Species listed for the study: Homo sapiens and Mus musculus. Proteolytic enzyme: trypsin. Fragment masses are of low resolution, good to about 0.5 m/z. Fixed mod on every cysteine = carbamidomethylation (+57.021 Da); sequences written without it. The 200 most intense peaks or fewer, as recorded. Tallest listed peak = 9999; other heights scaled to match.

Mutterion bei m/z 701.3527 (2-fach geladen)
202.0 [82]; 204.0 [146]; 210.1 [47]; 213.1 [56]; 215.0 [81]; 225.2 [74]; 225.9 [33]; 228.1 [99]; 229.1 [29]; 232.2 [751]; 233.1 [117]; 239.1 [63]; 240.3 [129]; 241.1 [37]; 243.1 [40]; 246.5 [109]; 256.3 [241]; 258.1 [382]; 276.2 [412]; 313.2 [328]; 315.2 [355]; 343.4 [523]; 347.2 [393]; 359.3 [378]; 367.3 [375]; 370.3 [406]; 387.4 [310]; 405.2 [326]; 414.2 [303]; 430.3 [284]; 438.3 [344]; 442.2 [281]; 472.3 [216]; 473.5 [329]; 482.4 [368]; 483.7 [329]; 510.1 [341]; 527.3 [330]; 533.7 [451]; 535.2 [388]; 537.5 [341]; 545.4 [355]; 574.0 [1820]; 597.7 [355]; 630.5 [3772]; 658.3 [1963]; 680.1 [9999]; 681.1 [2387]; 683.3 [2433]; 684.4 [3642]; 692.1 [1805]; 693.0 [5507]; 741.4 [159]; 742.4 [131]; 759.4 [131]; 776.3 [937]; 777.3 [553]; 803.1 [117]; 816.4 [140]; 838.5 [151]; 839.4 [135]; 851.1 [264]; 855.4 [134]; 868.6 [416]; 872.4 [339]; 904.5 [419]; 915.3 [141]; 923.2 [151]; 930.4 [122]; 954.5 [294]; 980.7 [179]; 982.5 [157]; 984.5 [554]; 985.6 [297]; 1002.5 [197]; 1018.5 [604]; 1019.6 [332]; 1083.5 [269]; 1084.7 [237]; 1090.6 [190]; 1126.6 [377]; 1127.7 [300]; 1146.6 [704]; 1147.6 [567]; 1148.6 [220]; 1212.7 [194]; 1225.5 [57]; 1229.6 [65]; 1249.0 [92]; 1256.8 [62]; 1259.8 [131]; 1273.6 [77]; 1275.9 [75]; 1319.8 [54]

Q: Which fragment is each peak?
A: 256.3: b2, 276.2: y2, 313.2: b3, 405.2: y3, 545.4: y9^2, 574.0: y10^2, 630.5: y11^2, 692.1: precursor-18^2, 776.3: y6, 777.3: y6 M+1, 868.6: b8, 904.5: y7, 1018.5: y8, 1019.6: y8 M+1, 1126.6: b10, 1127.7: b10 M+1, 1146.6: y10, 1147.6: y10 M+1

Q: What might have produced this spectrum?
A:
  (carb)-VIGANKNQEEEK, probability 85%
  something else, probability 15%

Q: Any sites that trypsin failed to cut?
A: 1, located after K6.

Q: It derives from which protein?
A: Thyroid hormone receptor-associated protein 3 (THRAP3, Q9Y2W1, Homo sapiens), residues 456 to 467.